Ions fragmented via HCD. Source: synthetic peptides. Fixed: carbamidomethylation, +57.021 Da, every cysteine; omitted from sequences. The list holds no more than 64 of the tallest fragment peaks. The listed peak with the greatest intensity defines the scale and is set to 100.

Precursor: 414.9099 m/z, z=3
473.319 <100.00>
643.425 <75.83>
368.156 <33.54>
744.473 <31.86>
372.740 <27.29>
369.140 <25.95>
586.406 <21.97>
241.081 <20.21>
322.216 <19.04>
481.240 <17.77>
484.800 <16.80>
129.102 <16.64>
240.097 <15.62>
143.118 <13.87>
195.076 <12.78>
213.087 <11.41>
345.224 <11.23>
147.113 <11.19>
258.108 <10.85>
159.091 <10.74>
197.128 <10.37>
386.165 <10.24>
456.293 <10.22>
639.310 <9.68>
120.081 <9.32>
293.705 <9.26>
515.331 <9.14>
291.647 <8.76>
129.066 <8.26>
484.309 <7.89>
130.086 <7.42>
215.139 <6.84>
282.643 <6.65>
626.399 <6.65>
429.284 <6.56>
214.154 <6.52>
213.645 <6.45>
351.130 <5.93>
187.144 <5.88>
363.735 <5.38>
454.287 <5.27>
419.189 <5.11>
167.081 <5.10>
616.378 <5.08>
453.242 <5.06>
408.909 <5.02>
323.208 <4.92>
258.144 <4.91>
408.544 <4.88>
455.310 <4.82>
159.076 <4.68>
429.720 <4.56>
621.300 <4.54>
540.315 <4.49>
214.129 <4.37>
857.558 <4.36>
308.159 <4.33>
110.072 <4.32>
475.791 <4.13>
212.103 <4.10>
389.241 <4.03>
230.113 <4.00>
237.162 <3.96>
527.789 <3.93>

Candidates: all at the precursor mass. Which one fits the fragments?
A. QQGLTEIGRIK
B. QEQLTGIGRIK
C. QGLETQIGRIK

QEQLTGIGRIK, option B. Matching b and y ions: 5 for A, 13 for B and 5 for C.

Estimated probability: 99%
Peaks accounted for: 473.319 y4, 643.425 y6, 368.156 b3-H2O, 744.473 y7, 372.740 y7²⁺, 369.140 b3-NH3, 586.406 y5, 241.081 b2-NH3, 322.216 y6²⁺, 481.240 b4-H2O, 484.800 y9-NH3²⁺, 129.102 y1-H2O, 240.097 b2-H2O, 147.113 y1, 258.108 b2, 197.128 internal LT-H2O, 386.165 b3, 456.293 y4-NH3, 639.310 b6-H2O, 293.705 y5²⁺, 484.309 y9-H2O²⁺, 130.086 y1-NH3, 215.139 internal LT, 626.399 y6-NH3, 429.284 y8²⁺, 187.144 internal LT-CO, 363.735 y7-H2O²⁺, 408.909 precursor-H2O³⁺, 455.310 y4-H2O, 159.076 internal TG, 214.129 internal GR, 857.558 y8, 230.113 a2, 237.162 y4²⁺